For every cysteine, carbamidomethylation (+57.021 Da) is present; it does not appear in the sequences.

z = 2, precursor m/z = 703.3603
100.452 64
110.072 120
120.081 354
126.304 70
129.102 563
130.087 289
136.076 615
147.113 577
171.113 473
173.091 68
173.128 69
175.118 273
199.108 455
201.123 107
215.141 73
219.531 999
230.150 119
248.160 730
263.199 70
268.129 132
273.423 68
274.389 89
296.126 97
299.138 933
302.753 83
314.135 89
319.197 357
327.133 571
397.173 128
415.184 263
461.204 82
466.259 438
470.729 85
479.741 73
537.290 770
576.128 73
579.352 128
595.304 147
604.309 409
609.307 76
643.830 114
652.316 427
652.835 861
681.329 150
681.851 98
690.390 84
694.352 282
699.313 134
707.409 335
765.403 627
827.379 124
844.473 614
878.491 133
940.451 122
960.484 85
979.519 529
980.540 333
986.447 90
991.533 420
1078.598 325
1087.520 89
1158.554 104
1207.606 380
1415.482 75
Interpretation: TPSEFHQLFATK, very high, 99%
Mass error: +1.6 ppm
Backbone bonds with an ion: 10 of 11
Measured neutral mass: 1404.706 Da
Fragment assignments: y1 = 147.113, y2 = 248.160, y3 = 319.197, y5 = 579.352, y6 = 707.409, y7 = 844.473, y8 = 991.533, y10 = 1207.606, y10 2+ = 604.309, y11 2+ = 652.835, b2 = 199.108, b4 = 415.184, b6 = 699.313, b8 = 940.451, b8 2+ = 470.729, b9 = 1087.520, b10 = 1158.554, y1-H2O = 129.102, y1-NH3 = 130.087, y2-H2O = 230.150, y10-H2O 2+ = 595.304, y11-H2O 2+ = 643.830, b3-H2O = 268.129, b4-H2O = 397.173, a2 = 171.113, precursor-H2O 2+ = 694.352, AT internal = 173.091, PSE-H2O internal = 296.126, PSE internal = 314.135, PSEF internal = 461.204, immonium H = 110.072, immonium F = 120.081
Further peaks fit a co-eluting peptide: YYVTIIDAPGHR, 2+, precursor 702.87. Ions: y1 = 175.118, b2 = 327.133, y5 = 537.290, y6 = 652.316, y7 = 765.403, y10 = 1078.598

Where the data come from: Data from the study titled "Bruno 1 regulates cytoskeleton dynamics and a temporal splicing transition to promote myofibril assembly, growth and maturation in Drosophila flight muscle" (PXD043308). The sample was obtained from Drosophila melanogaster. Protease used: trypsin. Note that the data were acquired on Q Exactive HF with HCD fragmentation.